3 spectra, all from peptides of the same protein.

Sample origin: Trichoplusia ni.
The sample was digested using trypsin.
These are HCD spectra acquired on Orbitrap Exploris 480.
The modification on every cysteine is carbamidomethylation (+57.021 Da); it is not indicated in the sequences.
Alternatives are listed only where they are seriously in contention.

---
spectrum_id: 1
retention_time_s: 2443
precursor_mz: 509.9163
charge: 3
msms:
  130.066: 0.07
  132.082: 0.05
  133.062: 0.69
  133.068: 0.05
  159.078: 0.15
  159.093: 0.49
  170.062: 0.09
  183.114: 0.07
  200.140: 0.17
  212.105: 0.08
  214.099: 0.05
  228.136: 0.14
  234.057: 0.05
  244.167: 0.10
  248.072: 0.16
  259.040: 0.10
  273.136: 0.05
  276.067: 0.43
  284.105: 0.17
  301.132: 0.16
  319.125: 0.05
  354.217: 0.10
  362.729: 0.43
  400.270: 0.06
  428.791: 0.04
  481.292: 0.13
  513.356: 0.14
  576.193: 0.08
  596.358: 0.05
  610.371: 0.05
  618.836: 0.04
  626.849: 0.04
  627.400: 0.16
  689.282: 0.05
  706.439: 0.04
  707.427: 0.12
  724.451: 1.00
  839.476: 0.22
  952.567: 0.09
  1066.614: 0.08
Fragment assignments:
- 159.093: immonium W
- 200.140: int(NL-28)
- 212.105: int(PN)
- 228.136: int(NL)
- 244.167: y2
- 248.072: a2
- 273.136: int(WN-28)
- 276.067: b2
- 301.132: int(WN)
- 354.217: y6-17^2
- 362.729: y6^2
- 400.270: y3
- 481.292: int(PNLR)
- 513.356: y4
- 576.193: b4
- 610.371: y5-17
- 626.849: y10^2
- 627.400: y5
- 689.282: b5
- 707.427: y6-17
- 724.451: y6
- 839.476: y7
- 952.567: y8
- 1066.614: y9
Plausible peptides:
1. DCWNLDPNLRPK (firm)

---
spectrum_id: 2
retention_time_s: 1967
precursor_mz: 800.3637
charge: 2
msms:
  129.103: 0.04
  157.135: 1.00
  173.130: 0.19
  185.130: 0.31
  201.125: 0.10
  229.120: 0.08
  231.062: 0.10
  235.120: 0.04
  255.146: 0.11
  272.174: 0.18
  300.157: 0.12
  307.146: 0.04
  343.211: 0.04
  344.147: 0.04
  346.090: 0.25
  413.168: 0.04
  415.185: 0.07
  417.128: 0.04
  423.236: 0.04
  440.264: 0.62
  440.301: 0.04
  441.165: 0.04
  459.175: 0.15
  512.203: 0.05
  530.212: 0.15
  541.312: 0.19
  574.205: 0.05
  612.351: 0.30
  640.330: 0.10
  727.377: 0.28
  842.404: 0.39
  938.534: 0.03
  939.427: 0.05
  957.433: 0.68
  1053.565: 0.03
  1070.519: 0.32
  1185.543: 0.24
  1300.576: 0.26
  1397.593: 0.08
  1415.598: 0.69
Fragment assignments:
- 157.135: a2
- 185.130: b2
- 201.125: int(ID-28)
- 229.120: int(ID)
- 231.062: int(DD)
- 255.146: y2-17
- 272.174: y2
- 300.157: b3
- 343.211: y3
- 344.147: int(IDD)
- 346.090: int(DDD)
- 415.185: b4
- 417.128: int(DDDA)
- 423.236: y4-17
- 440.264: y4
- 459.175: int(IDDD)
- 512.203: b5-18
- 530.212: b5
- 541.312: y5
- 612.351: y6
- 727.377: y7
- 842.404: y8
- 939.427: y9-18
- 957.433: y9
- 1070.519: y10
- 1185.543: y11
- 1300.576: y12
- 1397.593: y13-18
- 1415.598: y13
Plausible peptides:
1. AIDDDLDDDATPAPR (firm)

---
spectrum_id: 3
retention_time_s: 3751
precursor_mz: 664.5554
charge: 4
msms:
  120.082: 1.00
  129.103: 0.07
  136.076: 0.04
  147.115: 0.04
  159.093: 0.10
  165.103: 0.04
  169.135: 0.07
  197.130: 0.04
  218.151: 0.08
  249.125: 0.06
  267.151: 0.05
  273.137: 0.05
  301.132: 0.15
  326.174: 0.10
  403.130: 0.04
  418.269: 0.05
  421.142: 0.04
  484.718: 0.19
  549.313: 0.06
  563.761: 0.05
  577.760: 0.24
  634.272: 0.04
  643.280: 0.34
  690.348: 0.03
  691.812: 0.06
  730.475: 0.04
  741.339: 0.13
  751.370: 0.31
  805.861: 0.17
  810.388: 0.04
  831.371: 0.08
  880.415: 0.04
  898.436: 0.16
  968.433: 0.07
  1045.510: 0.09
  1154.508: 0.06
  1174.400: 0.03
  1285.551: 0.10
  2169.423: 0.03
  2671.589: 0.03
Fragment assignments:
- 120.082: immonium F
- 129.103: y1-18
- 136.076: immonium Y
- 147.115: y1
- 159.093: immonium W
- 169.135: int(PV-28)
- 197.130: int(PV)
- 218.151: y2
- 273.137: a2
- 301.132: b2
- 326.174: int(PVE)
- 418.269: y4
- 421.142: int(SDMS)
- 484.718: b8^2
- 549.313: y5
- 577.760: b9^2
- 634.272: b10-18^2
- 643.280: b10^2
- 691.812: b11^2
- 741.339: b12^2
- 751.370: y7
- 805.861: b13^2
- 831.371: b7
- 898.436: y8
- 968.433: b8
- 1045.510: y9
- 1154.508: b9
- 1285.551: b10
Plausible peptides:
1. HYTSQDVHWMPVEFFSDMSLAK (firm)

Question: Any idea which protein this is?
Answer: non-specific protein-tyrosine kinase (LOC113495033, A0A7E5VM51).

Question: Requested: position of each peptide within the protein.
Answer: HYTSQDVHWMPVEFFSDMSLAK (611-632), AIDDDLDDDATPAPR (813-827), DCWNLDPNLRPK (1084-1095).

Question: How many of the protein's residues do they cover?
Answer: 4% of the protein: 49 of 1111 residues.